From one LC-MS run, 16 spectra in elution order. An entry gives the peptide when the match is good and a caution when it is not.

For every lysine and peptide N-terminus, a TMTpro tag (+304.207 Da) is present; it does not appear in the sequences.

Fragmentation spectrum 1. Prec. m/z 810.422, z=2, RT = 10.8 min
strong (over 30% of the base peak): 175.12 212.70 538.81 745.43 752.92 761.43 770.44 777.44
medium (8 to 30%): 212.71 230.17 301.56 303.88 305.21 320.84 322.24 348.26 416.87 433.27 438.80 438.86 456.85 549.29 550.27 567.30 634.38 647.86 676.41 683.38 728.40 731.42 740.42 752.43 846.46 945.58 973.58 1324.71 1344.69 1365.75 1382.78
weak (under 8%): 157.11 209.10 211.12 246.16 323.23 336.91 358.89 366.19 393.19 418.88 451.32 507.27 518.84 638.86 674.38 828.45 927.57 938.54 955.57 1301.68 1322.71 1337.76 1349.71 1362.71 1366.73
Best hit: QSRS[Phospho]PLPSHAR [0.99]
Species: Mus musculus
Ion assignments: 157.11: y1-18, 175.12: y1, 246.16: y2, 305.21: cleaved tag, 366.19: y3-17, 393.19: internal PSHA, 433.27: b1, 549.29: y5-18, 550.27: y5-17, 567.30: y5, 638.86: b9-98(2+), 674.38: b10-98(2+), 676.41: b3, 745.43: b4-98, 761.43: precursor-98(2+), 777.44: y7, 846.46: y8-98, 955.57: b6-98

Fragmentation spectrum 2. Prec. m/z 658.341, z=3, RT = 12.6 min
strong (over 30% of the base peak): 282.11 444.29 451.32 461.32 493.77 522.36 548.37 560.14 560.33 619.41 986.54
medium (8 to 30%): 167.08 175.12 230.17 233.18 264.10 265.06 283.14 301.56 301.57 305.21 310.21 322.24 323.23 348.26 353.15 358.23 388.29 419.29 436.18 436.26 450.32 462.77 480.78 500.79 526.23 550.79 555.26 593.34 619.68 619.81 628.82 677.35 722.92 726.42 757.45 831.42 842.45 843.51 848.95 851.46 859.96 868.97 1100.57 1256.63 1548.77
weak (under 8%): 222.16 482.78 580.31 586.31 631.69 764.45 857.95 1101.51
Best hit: RPGQQDNSS[Phospho]PAK [0.90]; or RPGQQDNS[Phospho]SPAK [0.10]
Species: Mus musculus
Ion assignments for the leading candidate: 283.14: internal PGQ, 305.21: cleaved tag, 310.21: y3(2+), 436.26: b5(2+), 451.32: y1, 461.32: b1, 493.77: b6(2+), 522.36: y2, 526.23: internal PGQQD, 550.79: b7(2+), 619.41: y3, 628.82: b9-98(2+), 677.35: b10-98(2+), 726.42: b4-17, 986.54: b6, 1100.57: b7, 1256.63: b9-98

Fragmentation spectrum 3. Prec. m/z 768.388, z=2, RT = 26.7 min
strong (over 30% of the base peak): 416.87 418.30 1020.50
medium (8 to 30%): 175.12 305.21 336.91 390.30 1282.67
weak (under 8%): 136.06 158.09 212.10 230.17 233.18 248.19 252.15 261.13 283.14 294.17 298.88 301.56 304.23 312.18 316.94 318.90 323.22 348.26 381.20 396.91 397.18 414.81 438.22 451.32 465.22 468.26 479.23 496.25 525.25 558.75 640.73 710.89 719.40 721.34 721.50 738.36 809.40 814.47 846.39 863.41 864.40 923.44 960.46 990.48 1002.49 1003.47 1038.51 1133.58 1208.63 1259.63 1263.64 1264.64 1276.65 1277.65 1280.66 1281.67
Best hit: IPNANVSGS[Phospho]HR [0.95]
Species: Mus musculus
Ion assignments: 158.09: y1-17, 175.12: y1, 283.14: internal PNA, 294.17: y2-18, 305.21: cleaved tag, 312.18: y2, 381.20: y3-98, 390.30: a1, 397.18: internal PNAN, 418.30: b1, 438.22: y4-98, 496.25: internal PNANV, 525.25: y5-98, 719.40: precursor-98(2+), 738.36: y7-98, 809.40: y8-98, 814.47: b5, 923.44: y9-98, 1020.50: y10-98

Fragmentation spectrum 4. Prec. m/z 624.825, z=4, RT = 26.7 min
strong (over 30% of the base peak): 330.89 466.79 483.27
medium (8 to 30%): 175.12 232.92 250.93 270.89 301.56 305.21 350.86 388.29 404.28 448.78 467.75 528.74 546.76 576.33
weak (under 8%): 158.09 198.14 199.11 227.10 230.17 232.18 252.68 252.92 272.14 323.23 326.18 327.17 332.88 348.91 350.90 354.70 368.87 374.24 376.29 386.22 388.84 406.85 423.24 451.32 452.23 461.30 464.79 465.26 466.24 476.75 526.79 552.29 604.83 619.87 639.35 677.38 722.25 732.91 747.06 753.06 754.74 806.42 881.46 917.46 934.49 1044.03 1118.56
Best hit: VGDTEKPEPERS[Phospho]PPNR [0.99]
Species: Mus musculus
Ion assignments: 158.09: y1-17, 175.12: y1, 272.14: y2-17, 305.21: cleaved tag, 354.70: y6-98(2+), 376.29: a1, 386.22: y3, 404.28: b1, 461.30: b2, 465.26: y4-18, 466.24: y4-17, 467.75: y8-98(2+), 483.27: y4, 552.29: y5-98, 576.33: b3, 619.87: b6(2+), 677.38: b4, 732.91: b8(2+), 806.42: b5, 934.49: y8-98

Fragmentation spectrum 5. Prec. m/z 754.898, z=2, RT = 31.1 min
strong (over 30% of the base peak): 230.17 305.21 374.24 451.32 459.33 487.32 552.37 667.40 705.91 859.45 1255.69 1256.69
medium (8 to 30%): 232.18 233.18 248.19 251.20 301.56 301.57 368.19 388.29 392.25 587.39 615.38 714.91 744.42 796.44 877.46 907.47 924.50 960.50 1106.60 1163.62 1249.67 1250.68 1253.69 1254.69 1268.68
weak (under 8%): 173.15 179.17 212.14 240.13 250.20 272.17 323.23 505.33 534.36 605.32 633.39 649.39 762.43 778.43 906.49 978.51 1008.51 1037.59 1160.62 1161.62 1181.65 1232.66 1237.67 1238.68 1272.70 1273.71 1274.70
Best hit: S[Phospho]IQEDTK [0.99]
Species: Mus musculus
Ion assignments: 305.21: cleaved tag, 451.32: y1, 487.32: b2-98, 534.36: y2-18, 552.37: y2, 615.38: b3-98, 649.39: y3-18, 667.40: y3, 705.91: precursor-98(2+), 744.42: b4-98, 778.43: y4-18, 796.44: y4, 859.45: b5-98, 906.49: y5-18, 907.47: y5-17, 924.50: y5, 960.50: b6-98, 1037.59: y6

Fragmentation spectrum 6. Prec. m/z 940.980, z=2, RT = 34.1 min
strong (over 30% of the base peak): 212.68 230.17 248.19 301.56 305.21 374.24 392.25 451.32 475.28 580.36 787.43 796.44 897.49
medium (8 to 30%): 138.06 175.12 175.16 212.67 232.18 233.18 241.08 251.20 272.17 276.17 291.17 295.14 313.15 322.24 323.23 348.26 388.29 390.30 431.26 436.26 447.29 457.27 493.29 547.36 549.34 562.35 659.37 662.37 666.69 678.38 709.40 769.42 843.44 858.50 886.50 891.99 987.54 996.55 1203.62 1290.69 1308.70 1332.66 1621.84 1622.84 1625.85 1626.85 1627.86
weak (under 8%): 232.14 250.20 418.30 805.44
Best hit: ST[Phospho]PSQVTSEEK [0.55]; or STPS[Phospho]QVTSEEK [0.40]
Species: Mus musculus
Ion assignments for the leading candidate: 295.14: internal PSQ-18, 305.21: cleaved tag, 313.15: internal PSQ, 392.25: b1, 451.32: y1, 475.28: b2-98, 562.35: y2-18, 580.36: y2, 659.37: b4-98, 709.40: y3, 787.43: b5-98, 796.44: y4, 886.50: b6-98, 891.99: precursor-98(2+), 897.49: y5, 987.54: b7-98, 996.55: y6, 1203.62: b9-98, 1290.69: y9-18, 1308.70: y9, 1332.66: b10-98

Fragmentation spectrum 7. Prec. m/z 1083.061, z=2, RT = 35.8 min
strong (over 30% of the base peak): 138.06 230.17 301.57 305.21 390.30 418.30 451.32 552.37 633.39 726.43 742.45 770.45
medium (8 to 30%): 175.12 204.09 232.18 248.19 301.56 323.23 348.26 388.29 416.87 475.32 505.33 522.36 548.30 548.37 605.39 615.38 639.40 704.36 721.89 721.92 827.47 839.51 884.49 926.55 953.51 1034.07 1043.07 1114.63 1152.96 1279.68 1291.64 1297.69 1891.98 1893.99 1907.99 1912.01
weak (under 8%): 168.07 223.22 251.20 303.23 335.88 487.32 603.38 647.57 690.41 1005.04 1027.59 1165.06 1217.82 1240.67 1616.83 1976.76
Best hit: ISQHGGS[Phospho]STSLSSTK [0.95]
Species: Mus musculus
Ion assignments: 305.21: cleaved tag, 390.30: a1, 418.30: b1, 451.32: y1, 487.32: b2-18, 505.33: b2, 552.37: y2, 605.39: a3, 615.38: b3-18, 633.39: b3, 639.40: y3, 726.43: y4, 742.45: a4, 770.45: b4, 827.47: b5, 839.51: y5, 884.49: b6, 926.55: y6, 953.51: b7-98, 1027.59: y7, 1034.07: precursor-98(2+), 1114.63: y8, 1240.67: y10-98, 1297.69: y11-98, 1616.83: b14-98

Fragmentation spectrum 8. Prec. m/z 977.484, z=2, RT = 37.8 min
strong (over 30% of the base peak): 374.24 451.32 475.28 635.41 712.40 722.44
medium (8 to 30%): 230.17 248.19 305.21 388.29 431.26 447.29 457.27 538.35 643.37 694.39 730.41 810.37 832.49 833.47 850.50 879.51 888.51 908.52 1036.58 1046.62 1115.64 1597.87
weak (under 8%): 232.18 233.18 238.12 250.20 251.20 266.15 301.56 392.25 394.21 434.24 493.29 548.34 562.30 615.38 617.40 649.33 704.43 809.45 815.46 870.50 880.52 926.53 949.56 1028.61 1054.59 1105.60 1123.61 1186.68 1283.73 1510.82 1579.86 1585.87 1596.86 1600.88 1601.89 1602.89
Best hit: ST[Phospho]PAS[Phospho]PVQSPSK [0.80]; or S[Phospho]TPAS[Phospho]PVQSPSK [0.10]; or ST[Phospho]PASPVQS[Phospho]PSK [0.05]
Species: Mus musculus
Ion assignments for the leading candidate: 305.21: cleaved tag, 392.25: b1, 451.32: y1, 475.28: y6(2+), 538.35: y2, 617.40: y3-18, 635.41: y3, 643.37: b4-98, 704.43: y4-18, 722.44: y4, 810.37: b5-98, 832.49: y5-18, 833.47: y5-17, 850.50: y5, 949.56: y6, 1028.61: y7-18, 1046.62: y7, 1115.64: y8-98, 1186.68: y9-98, 1283.73: y10-98

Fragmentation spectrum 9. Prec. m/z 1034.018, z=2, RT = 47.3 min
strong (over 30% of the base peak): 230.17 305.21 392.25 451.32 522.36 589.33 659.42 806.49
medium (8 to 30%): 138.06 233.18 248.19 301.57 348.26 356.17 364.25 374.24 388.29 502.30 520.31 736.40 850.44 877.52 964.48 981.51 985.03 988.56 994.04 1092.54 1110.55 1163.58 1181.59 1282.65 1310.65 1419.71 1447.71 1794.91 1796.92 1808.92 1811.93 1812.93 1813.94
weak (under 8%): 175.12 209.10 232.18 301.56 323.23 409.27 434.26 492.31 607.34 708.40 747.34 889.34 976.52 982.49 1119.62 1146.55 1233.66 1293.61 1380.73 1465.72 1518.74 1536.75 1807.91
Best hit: SQS[Phospho]FNNQAFHAK [0.99]
Species: Mus musculus
Ion assignments: 209.10: internal HA, 305.21: cleaved tag, 356.17: internal AFH, 364.25: a1, 392.25: b1, 451.32: y1, 492.31: a2, 502.30: b2-18, 520.31: b2, 522.36: y2, 589.33: b3-98, 659.42: y3, 736.40: b4-98, 806.49: y4, 850.44: b5-98, 877.52: y5, 964.48: b6-98, 985.03: precursor-98(2+), 988.56: y6-17, 1092.54: b7-98, 1119.62: y7, 1163.58: b8-98, 1233.66: y8, 1310.65: b9-98, 1380.73: y9, 1447.71: b10-98, 1518.74: b11-98

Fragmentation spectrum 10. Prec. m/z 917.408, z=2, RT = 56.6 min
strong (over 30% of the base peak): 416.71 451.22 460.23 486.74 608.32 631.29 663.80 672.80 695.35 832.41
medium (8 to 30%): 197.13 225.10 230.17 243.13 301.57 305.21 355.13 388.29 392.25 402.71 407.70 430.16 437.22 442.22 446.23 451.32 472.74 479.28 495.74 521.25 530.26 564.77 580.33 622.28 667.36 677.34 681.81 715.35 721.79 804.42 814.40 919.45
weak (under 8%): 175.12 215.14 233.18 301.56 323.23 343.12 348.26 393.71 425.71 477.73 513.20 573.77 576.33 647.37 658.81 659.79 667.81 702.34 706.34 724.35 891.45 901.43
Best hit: SSESHSASS[Phospho]DTIEL [0.70]; or SSESHSAS[Phospho]SDTIEL [0.25]
Species: Mus musculus
Ion assignments for the leading candidate: 197.13: internal TI-18, 215.14: internal TI, 225.10: internal SH, 243.13: y2-18, 305.21: cleaved tag, 392.25: b1, 479.28: b2, 486.74: b7-18(2+), 495.74: b7(2+), 521.25: y10-98(2+), 530.26: b8-18(2+), 564.77: y11-98(2+), 573.77: b9-98(2+), 580.33: a3, 608.32: b3, 631.29: b10-98(2+), 667.36: a4, 672.80: y13-98(2+), 677.34: b4-18, 681.81: b11-98(2+), 695.35: b4, 721.79: y13(2+), 804.42: a5, 814.40: b5-18, 832.41: b5, 891.45: a6, 901.43: b6-18, 919.45: b6

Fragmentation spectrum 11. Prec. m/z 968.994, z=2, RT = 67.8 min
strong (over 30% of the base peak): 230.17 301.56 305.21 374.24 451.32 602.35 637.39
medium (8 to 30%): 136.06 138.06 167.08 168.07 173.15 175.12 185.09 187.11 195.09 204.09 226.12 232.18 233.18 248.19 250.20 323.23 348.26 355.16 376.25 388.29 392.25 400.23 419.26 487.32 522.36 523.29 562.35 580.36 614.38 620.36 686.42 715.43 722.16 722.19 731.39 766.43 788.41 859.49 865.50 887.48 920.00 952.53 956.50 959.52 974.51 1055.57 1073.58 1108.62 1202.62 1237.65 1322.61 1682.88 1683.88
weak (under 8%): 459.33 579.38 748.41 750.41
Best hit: S[Phospho]LDEGVSVEGEK [0.99]
Species: Mus musculus
Ion assignments: 305.21: cleaved tag, 451.32: y1, 487.32: b2-98, 562.35: y2-18, 580.36: y2, 602.35: b3-98, 620.36: y3-17, 637.39: y3, 731.39: b4-98, 748.41: y4-18, 766.43: y4, 788.41: b5-98, 865.50: y5, 887.48: b6-98, 920.00: precursor-98(2+), 952.53: y6, 974.51: b7-98, 1073.58: b8-98, 1108.62: y8, 1202.62: b9-98, 1237.65: y9

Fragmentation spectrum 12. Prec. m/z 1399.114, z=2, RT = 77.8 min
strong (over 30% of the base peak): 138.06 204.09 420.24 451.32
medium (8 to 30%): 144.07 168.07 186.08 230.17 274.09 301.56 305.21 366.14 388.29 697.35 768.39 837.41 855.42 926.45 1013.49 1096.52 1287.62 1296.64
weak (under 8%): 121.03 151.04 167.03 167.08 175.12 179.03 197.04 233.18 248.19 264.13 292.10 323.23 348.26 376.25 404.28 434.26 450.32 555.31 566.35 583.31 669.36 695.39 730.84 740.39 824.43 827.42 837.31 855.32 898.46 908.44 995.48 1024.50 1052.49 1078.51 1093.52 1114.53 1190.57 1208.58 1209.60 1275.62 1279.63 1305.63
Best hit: DYNASASTIS[Phospho]PPSS[Phospho]MEEDK [0.85]; or DYNASASTIS[Phospho]PPS[Phospho]SMEEDK [0.10]
Species: Mus musculus
Ion assignments for the leading candidate: 305.21: cleaved tag, 420.24: b1, 451.32: y1, 555.31: a2, 566.35: y2, 583.31: b2, 669.36: a3, 695.39: y3, 697.35: b3, 740.39: a4, 768.39: b4, 824.43: y4, 827.42: a5, 837.41: b5-18, 855.42: b5, 898.46: a6, 908.44: b6-18, 926.45: b6, 995.48: b7-18, 1013.49: b7, 1024.50: y6-98, 1096.52: b8-18, 1114.53: b8, 1208.58: y8-98, 1209.60: b9-18, 1296.64: b10-98, 1305.63: y9-98

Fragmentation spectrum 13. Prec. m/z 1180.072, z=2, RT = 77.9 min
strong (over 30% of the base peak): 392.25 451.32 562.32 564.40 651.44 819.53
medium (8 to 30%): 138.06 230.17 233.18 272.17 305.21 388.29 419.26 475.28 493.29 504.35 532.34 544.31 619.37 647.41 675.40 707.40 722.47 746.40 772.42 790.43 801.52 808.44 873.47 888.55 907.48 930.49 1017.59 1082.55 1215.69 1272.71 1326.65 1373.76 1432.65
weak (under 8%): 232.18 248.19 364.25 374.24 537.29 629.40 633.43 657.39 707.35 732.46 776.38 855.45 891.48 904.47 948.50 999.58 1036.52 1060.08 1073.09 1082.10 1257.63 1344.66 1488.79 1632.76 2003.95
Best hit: STS[Phospho]IDTGPTES[Phospho]PASLK [0.95]
Species: Mus musculus
Ion assignments: 305.21: cleaved tag, 364.25: a1, 392.25: b1, 451.32: y1, 475.28: b2-18, 493.29: b2, 562.32: b3-98, 564.40: y2, 633.43: y3-18, 651.44: y3, 675.40: b4-98, 722.47: y4, 790.43: b5-98, 801.52: y5-18, 819.53: y5, 888.55: y6-98, 891.48: b6-98, 948.50: b7-98, 1017.59: y7-98, 1215.69: y9-98, 1272.71: y10-98, 1373.76: y11-98, 1488.79: y12-98

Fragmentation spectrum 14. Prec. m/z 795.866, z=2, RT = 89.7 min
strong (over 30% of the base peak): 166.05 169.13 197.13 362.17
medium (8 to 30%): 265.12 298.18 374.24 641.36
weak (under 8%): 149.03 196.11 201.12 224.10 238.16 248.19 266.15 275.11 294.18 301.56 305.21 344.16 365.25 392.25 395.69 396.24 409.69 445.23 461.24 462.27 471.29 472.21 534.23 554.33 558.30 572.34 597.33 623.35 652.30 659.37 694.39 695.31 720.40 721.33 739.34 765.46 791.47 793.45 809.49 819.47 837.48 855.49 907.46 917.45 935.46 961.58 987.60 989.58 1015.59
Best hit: S[Phospho]PTS[Phospho]PVPVPVM[Oxidation] [0.95]
Species: Mus musculus
Ion assignments: 166.05: y1, 169.13: internal PV-28, 197.13: internal PV, 201.12: y2-64, 265.12: y2, 294.18: internal PVP, 298.18: y3-64, 305.21: cleaved tag, 344.16: y3-18, 362.17: y3, 461.24: y4, 471.29: b2-98, 472.21: b1, 558.30: y5, 572.34: b3-98, 652.30: b3-18, 739.34: b4-98, 935.46: b6-98

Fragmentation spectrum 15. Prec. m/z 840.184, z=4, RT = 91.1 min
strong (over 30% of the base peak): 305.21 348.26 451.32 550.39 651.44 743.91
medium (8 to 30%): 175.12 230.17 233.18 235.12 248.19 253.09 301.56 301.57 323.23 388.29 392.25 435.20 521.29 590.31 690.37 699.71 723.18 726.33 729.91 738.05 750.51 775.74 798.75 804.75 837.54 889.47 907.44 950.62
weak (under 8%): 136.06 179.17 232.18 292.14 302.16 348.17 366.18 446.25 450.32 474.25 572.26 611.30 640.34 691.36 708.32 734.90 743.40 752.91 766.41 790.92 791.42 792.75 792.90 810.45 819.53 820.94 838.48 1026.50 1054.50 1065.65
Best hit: SES[Phospho]TSEFKPGHS[Phospho]LHDLSVTVK [0.65]; or SEST[Phospho]SEFKPGHS[Phospho]LHDLSVTVK [0.15]; or SESTS[Phospho]EFKPGHS[Phospho]LHDLSVTVK [0.15]
Species: Mus musculus
Ion assignments for the leading candidate: 253.09: internal HD, 292.14: internal PGH, 305.21: cleaved tag, 366.18: internal LHD, 392.25: b1, 451.32: y1, 521.29: b2, 550.39: y2, 590.31: b3-98, 651.44: y3, 691.36: b4-98, 743.91: b8-98(2+), 750.51: y4, 792.90: b8(2+), 819.53: y5-18, 820.94: b10-98(2+), 837.54: y5, 838.48: y13-98(2+), 889.47: b11-98(2+), 907.44: b6-98, 950.62: y6, 1054.50: b7-98, 1065.65: y7

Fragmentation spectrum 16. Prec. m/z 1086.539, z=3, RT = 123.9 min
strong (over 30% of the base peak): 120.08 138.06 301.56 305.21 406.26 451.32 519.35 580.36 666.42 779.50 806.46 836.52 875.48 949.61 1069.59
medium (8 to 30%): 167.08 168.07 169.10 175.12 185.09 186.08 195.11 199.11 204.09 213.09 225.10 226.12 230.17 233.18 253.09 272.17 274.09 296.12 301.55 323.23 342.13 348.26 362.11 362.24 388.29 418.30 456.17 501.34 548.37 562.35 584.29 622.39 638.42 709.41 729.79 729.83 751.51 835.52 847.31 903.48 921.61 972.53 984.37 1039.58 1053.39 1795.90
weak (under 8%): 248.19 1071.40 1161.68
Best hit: TLFLGIPDENFEDHSAPPS[Phospho]PEEK [0.99]
Species: Mus musculus
Ion assignments: 120.08: immonium F, 169.10: internal AP, 185.09: internal PD-28, 195.11: internal PP, 213.09: internal PD, 225.10: internal HS, 253.09: internal DH, 305.21: cleaved tag, 342.13: internal PDE, 362.11: internal PPS[Phospho], 406.26: b1, 451.32: y1, 456.17: internal PDEN, 501.34: b2-18, 519.35: b2, 562.35: y2-18, 580.36: y2, 584.29: y7(2+), 638.42: a3, 666.42: b3, 709.41: y3, 751.51: a4, 779.50: b4, 806.46: y4, 836.52: b5, 875.48: y5-98, 921.61: a6, 949.61: b6, 972.53: y6-98, 1069.59: y7-98, 1161.68: b8, 1795.90: b13

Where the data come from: This one is from Mus musculus. Sample conditions: material: brain. Cleaved with trypsin. The spectra come from Q Exactive HF, and fragmentation was by HCD.